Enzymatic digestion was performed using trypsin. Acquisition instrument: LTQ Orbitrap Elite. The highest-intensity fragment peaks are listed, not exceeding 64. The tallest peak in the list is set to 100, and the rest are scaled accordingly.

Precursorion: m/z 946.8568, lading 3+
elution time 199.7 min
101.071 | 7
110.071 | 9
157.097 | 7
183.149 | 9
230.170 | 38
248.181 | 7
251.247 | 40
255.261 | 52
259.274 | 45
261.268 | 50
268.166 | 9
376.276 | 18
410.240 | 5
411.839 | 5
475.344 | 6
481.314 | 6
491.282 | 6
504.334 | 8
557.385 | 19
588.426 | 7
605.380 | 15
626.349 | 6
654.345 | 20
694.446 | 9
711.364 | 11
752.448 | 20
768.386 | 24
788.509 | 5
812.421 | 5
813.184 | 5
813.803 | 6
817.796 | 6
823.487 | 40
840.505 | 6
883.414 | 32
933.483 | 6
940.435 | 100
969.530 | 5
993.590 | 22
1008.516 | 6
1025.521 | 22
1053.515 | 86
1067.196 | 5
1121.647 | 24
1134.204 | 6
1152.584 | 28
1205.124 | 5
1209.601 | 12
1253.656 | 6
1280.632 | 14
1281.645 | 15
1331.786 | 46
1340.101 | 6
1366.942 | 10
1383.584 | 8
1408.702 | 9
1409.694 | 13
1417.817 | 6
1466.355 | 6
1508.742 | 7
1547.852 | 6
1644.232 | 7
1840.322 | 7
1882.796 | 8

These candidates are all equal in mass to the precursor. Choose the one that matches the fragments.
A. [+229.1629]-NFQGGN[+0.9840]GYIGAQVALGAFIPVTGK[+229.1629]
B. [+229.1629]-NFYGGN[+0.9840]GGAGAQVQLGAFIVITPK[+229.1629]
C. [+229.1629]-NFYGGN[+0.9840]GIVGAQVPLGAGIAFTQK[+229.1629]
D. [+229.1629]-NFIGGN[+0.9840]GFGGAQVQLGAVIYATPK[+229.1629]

The answer is [+229.1629]-NFYGGN[+0.9840]GIVGAQVPLGAGIAFTQK[+229.1629], option C. Matched b and y ion counts: 2 for A, 7 for B, 19 for C and 2 for D.

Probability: 0.99
Annotated peaks: Imm-Q = 101.07, internal VG = 157.10, tag ion = 230.17, internal PLG = 268.17, y1 = 376.28, b2 = 491.28, y2 = 504.33, y3 = 605.38, a3 = 626.35, b3 = 654.35, b4 = 711.36, y4 = 752.45, b5 = 768.39, y5 = 823.49, b6 = 883.41, b7 = 940.44, y7 = 993.59, a8 = 1025.52, b8 = 1053.52, y9 = 1121.65, b9 = 1152.58, b10 = 1209.60, b11 = 1280.63, b11 iso1 = 1281.65, y11 = 1331.79, b12 = 1408.70, b12 iso1 = 1409.69